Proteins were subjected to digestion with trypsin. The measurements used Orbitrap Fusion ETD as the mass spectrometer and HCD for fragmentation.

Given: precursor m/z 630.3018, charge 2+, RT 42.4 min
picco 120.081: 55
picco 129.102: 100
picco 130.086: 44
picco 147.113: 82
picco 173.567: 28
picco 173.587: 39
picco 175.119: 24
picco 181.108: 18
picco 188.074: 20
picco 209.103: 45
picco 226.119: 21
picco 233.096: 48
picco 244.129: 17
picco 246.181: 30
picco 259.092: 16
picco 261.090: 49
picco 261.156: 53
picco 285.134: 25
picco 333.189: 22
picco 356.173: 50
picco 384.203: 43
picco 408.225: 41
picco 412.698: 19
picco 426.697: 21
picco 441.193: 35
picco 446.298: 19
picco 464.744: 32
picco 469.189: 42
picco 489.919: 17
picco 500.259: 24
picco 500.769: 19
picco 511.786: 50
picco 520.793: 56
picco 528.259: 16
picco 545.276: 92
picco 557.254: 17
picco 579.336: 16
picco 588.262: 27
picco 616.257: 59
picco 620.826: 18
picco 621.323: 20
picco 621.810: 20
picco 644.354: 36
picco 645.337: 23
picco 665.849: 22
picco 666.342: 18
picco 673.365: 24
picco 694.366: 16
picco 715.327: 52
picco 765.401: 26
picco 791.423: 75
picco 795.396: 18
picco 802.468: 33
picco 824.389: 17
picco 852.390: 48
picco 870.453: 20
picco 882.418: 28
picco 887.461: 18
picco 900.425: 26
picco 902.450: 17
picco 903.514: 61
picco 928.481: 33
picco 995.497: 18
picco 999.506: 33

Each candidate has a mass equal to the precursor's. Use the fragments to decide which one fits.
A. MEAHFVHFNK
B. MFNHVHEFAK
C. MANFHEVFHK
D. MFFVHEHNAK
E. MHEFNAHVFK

Answer A: MEAHFVHFNK.

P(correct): 99%
Ions assigned: 120.08: Imm-F, 129.10: y1-H2O+, 130.09: y1-NH3+, 147.11: y1+, 181.11: internal AH-CO, 209.10: internal AH, 233.10: a2+, 244.13: y2-NH3+, 261.09: b2+, 261.16: y2+, 285.13: internal HF, 356.17: internal AHF, 384.20: internal HFV, 408.23: y3+, 426.70: b7++, 441.19: a4+, 464.74: y7++, 469.19: b4+, 500.26: y8++, 528.26: y4-NH3+, 545.28: y4+, 557.25: b9++, 588.26: a5+, 616.26: b5+, 644.35: y5+, 715.33: b6+, 791.42: y6+, 824.39: a7+, 852.39: b7+, 928.48: y7+, 999.51: y8+